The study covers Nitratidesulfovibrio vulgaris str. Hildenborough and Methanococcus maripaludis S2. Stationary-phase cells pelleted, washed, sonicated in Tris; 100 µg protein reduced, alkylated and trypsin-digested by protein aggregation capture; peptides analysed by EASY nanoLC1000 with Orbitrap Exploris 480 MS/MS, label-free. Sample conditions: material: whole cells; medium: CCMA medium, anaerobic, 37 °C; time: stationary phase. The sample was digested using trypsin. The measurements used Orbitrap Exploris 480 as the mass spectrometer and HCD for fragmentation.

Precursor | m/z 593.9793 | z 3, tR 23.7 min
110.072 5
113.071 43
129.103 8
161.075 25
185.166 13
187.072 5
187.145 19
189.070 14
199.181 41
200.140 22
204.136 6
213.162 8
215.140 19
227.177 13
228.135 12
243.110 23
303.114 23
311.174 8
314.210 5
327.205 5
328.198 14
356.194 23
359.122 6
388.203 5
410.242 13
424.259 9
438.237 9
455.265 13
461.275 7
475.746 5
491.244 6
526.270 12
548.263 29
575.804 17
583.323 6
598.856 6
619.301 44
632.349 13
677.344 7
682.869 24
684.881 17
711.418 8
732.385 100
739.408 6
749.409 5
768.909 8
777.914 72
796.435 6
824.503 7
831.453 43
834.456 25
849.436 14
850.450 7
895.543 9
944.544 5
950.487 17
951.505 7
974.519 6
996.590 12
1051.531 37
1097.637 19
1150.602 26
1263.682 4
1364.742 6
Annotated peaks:
m/z 204.14: y2 +GK
m/z 461.28: y4 +KE
m/z 677.34: y6 +TD
m/z 849.44: y8 +AT
m/z 950.49: y9 +T
m/z 475.75: y9^2
m/z 1051.53: y10 +T
m/z 526.27: y10^2
m/z 1150.60: y11 +V
m/z 575.80: y11^2
m/z 1263.68: y12 +I
m/z 632.35: y12^2
m/z 1364.74: y13 +T
m/z 682.87: y13^2
m/z 739.41: y14^2 +I
m/z 796.44: y15^2 +N
m/z 189.07: b2 +GM
m/z 303.11: b3 +N
m/z 129.10: y1-H2O
m/z 161.08: a2
m/z 314.21: int TIV
Best match: GMNITIVTTATTDKEGK (99%)
Molecular formula: C74H130N20O28S | Monoisotopic mass: 1778.9084 Da | Mass error: +4.3 ppm | Share of listed intensity explained: 27% | Bond coverage: 11 of 16 | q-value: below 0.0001 | Taxon: Nitratidesulfovibrio vulgaris | Order not shown by the fragments: G1-M2, A10-T11, T12-D13, K14-E15, G16-K17
Further peaks fit a co-eluting peptide: GANLVIAGGMGAR/2 at m/z 593.82, with b3 243.11, b4 356.19, b5 455.27, y5 491.24, y6 548.26, y7 619.30, y8 732.39, y9 831.45, y10 944.54